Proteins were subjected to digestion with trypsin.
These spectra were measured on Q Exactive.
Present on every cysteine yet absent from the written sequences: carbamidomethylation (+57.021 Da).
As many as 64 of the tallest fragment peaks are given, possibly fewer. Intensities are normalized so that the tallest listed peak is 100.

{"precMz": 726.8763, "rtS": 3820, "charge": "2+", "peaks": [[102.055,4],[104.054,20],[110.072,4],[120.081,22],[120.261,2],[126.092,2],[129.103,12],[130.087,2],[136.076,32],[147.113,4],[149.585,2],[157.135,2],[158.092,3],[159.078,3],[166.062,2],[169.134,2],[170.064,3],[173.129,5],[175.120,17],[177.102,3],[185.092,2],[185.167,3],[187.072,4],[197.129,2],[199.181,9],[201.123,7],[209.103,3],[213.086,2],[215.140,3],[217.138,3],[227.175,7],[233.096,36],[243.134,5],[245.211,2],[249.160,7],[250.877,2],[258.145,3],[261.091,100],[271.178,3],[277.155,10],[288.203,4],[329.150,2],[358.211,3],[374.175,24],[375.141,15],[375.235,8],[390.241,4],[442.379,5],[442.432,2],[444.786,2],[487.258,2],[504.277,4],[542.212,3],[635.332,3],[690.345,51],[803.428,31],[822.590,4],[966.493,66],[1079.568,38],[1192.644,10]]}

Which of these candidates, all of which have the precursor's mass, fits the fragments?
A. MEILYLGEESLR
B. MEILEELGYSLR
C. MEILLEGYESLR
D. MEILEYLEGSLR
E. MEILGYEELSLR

MEILYLGEESLR, choice A. Series b and y, matched ions: 12 for A, 9 for B, 10 for C, 9 for D and 9 for E.

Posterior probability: 99%
Annotated peaks: 175.12 is y1+ +R, 288.20 is y2+ +L, 375.24 is y3+ +S, 504.28 is y4+ +E, 690.35 is y6+ +GE, 803.43 is y7+ +L, 966.49 is y8+ +Y, 1079.57 is y9+ +L, 1192.64 is y10+ +I, 261.09 is b2+ +ME, 374.18 is b3+ +I, 487.26 is b4+ +L, 158.09 is y1-NH3+, 271.18 is y2-NH3+, 358.21 is y3-NH3+, 233.10 is a2+, 159.08 is internal-GE-CO, 173.13 is internal-SL-CO, 187.07 is internal-GE, 199.18 is internal-IL-CO, 201.12 is internal-SL, 215.14 is internal-EI-CO, 227.18 is internal-IL, 243.13 is internal-EI, 249.16 is internal-LY-CO, 277.16 is internal-LY, 390.24 is internal-ILY, 102.06 is immonium E, 104.05 is immonium M, 136.08 is immonium Y